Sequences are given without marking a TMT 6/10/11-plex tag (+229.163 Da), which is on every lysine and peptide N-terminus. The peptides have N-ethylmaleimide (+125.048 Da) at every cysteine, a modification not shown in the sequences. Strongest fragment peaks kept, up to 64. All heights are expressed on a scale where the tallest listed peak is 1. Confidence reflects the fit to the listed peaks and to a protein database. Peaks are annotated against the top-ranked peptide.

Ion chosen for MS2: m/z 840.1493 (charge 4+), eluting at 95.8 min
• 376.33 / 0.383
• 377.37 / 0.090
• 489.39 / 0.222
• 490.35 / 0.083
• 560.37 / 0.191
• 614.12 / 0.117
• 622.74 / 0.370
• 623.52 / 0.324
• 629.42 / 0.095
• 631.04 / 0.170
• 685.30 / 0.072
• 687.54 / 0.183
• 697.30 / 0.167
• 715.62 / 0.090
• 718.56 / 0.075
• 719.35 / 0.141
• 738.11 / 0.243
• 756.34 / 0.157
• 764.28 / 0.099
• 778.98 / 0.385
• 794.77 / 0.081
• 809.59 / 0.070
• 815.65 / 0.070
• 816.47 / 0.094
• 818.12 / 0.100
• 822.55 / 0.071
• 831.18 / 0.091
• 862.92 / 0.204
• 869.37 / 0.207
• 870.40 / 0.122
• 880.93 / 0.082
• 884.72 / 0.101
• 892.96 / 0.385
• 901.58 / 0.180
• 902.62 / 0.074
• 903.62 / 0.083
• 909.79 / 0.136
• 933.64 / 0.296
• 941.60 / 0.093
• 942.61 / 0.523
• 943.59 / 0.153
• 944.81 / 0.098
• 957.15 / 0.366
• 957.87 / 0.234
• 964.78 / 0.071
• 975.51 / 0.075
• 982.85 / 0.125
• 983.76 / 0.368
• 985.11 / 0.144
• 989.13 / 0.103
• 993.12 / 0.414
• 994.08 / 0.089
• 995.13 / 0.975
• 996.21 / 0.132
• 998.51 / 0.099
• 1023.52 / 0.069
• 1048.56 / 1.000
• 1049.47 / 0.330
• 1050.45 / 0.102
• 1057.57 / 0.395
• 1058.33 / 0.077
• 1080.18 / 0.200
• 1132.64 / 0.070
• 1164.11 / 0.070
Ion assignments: 376.33 [y1]; 489.39 [y2]; 560.37 [y3]; 687.54 [y12^2]; 738.11 [y13^2]; 901.58 [y15^2]; 982.85 [y16^2]; 1132.64 [y18^2]; 719.35 [b4]; 816.47 [b5]; 942.61 [b12^2]; 993.12 [b13^2]; 1057.57 [b14^2]; 1048.56 [b14-18^2]; 377.37 [y1 iso1]; 490.35 [y2 iso1]
Call: MTEQPMM[+15.9949]CAYCVTEPSAGSDVAAIK [low]; else MTEQPM[+15.9949]MCAYCVTEPSAGSDVAAIK [low]; else M[+15.9949]TEQPMMCAYCVTEPSAGSDVAAIK [very low]
Protein: Medium-chain specific acyl-CoA dehydrogenase, mitochondrial (Acadm, P45952)

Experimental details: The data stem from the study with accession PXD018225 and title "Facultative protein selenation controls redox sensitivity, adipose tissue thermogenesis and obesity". Organism of origin: Mus musculus. Protein cleavage by trypsin. The mass spectrometer used was LTQ Orbitrap Velos, with CID as the fragmentation method. The fragment scans are low resolution (about ±0.5 m/z).